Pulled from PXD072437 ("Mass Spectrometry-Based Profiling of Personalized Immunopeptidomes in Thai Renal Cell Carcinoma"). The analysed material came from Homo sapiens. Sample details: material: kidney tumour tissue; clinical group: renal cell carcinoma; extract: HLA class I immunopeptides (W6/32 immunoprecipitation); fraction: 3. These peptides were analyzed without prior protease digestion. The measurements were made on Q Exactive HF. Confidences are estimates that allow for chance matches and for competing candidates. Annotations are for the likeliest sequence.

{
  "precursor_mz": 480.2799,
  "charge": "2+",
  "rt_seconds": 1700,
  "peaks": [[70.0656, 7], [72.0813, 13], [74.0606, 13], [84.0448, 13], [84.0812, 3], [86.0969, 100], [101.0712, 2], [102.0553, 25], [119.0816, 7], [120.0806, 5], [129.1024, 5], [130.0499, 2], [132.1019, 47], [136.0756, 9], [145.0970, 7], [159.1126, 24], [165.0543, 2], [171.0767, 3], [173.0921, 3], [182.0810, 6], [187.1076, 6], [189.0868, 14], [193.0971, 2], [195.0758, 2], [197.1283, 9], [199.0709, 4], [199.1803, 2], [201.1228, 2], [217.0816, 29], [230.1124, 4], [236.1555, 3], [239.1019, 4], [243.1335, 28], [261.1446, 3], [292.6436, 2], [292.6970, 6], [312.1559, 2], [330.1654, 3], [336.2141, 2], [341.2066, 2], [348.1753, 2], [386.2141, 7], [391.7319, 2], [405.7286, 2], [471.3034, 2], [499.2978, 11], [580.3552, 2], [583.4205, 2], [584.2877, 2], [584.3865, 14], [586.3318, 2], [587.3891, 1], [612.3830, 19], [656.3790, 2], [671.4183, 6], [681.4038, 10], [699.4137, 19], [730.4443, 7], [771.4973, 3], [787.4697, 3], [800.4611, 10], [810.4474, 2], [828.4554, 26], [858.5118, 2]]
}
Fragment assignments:
* 86.10 = L/I immonium
* 132.10 = y1
* 217.08 = internal SE
* 243.13 = y2-H2O
* 828.46 = b7
* 102.06 = E immonium
* 612.38 = b5
* 699.41 = b6
* 189.09 = internal SE-CO
* 584.39 = a5
* 84.04 = E-H2O immonium
* 74.06 = a1
* 499.30 = b4
* 681.40 = b6-H2O
* 800.46 = a7
* 386.21 = b3
* 730.44 = y6
* 671.42 = a6
* 230.11 = b2
* 199.07 = internal SE-H2O
* 261.14 = y2
* 330.17 = y3-H2O
* 471.30 = a4
* 810.45 = b7-H2O
* 341.21 = b6-H2O^2+
* 348.18 = y3
* 201.12 = internal IS
* 101.07 = Q immonium
* 405.73 = b7-H2O^2+
Leading candidate: TQRLISEL
Probability correct: 0.98
Next best: none
Mods: none; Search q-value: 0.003; Source protein: Phosphatidylinositol 4-kinase beta (PI4KB, Q9UBF8); Residues: 349-356; Taxon: Homo sapiens; Observed mass: 958.545 Da; Stretches of unproven order: T1-Q2